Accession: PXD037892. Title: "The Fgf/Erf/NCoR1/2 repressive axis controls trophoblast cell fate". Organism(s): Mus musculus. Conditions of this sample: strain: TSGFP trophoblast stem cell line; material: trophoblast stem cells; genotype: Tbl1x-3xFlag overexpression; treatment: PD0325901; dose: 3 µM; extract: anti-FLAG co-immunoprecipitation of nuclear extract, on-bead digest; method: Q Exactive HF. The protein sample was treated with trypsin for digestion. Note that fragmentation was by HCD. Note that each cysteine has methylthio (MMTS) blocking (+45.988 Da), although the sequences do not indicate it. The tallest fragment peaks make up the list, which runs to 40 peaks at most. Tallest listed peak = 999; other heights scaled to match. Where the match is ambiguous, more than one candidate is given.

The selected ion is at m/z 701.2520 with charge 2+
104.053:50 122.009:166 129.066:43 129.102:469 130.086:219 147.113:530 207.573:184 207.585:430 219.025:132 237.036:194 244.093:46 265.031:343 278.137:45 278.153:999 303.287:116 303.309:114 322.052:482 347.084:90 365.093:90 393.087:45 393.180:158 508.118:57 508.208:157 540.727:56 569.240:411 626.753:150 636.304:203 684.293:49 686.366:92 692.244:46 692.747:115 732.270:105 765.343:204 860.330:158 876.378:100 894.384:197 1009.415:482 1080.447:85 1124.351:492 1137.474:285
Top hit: CDGADEEKDDMK (0.99)
Modifications: only the fixed ones; Chemical formula: C52H84N14O25S3; Calculated monoisotopic mass: 1400.4894 Da; Matched intensity: 81%; Source protein: Protein LLP homolog (Llph, Q9D945); Protein positions: 67-78; Measured neutral mass: 1400.489 Da; Order not fixed by the main ion series: none
Annotated peaks:
- imm M, 104.053
- a1, 122.009
- internal GA, 129.066
- y1-H2O, 129.102
- y1-NH3, 130.086
- y1, 147.113
- a2, 237.036
- internal DGA, 244.093
- b2, 265.031
- y2, 278.153
- b3, 322.052
- a4, 365.093
- b4, 393.087
- y3, 393.180
- b5, 508.118
- y4, 508.208
- y9 2+, 540.727
- y10 2+, 569.240
- y11 2+, 626.753
- y5, 636.304
- prec-H2O 2+, 692.244
- y6, 765.343
- y7-H2O, 876.378
- y7, 894.384
- y8, 1009.415
- y9, 1080.447
- b10, 1124.351
- y10, 1137.474